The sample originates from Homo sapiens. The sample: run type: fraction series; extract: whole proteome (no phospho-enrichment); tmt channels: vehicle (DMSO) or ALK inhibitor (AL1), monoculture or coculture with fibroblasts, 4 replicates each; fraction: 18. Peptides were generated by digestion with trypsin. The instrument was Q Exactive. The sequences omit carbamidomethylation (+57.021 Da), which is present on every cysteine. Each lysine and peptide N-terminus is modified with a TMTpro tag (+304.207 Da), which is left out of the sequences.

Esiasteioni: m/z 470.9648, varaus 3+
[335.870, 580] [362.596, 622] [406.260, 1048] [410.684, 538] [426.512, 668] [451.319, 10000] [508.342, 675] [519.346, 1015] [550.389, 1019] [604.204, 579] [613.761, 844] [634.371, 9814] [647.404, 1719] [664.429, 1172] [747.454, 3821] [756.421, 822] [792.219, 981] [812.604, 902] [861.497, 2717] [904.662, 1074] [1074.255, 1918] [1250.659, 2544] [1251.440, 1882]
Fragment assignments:
451.319 y(1)
550.389 y(2)
664.429 y(3)
406.260 b(1)
519.346 b(2)
634.371 b(3)
747.454 b(4)
861.497 b(5)
647.404 y(3)-NH3
Putative peptide: TLDINVK
How sure: near certain
Chemical formula: C51[13C]14H113N11[15N]4O18 | Theoretical neutral mass: 1409.8739 Da | Precursor mass error: -0.9 ppm | Share of listed intensity explained: 69% | Backbone bonds with an ion: 6 of 6 | Residues the ladder does not order: none